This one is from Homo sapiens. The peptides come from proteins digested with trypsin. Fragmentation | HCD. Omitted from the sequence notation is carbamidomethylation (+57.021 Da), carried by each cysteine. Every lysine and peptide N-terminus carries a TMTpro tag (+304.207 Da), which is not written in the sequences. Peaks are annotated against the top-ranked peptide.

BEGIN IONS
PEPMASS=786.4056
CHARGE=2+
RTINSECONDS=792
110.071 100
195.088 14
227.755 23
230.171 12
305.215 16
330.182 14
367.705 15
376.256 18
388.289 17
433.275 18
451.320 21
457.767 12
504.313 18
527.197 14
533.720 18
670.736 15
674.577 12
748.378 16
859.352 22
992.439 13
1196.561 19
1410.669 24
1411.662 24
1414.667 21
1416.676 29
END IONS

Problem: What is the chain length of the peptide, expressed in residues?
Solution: Residue count: 9.

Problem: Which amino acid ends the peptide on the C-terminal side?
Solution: Residue: lysine (K).

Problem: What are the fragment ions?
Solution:
| m/z | ion |
|---|---|
| 451.320 | y1 |
| 1196.561 | y8 |
| 376.256 | b1 |
| 433.275 | b2 |
| 504.313 | b3 |
| 748.378 | b5 |
| 992.439 | b7 |
| 305.215 | whole tag |

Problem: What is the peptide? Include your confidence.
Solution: AGAEDDEEK
Probability correct: 98%

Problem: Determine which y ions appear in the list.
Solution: y1 and y8.

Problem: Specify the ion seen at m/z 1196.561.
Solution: m/z 1196.561 is due to y8, that is, the last 8 residues (GAEDDEEK), charge 1+.

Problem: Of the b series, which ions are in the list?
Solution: b1, b2, b3, b5 and b7.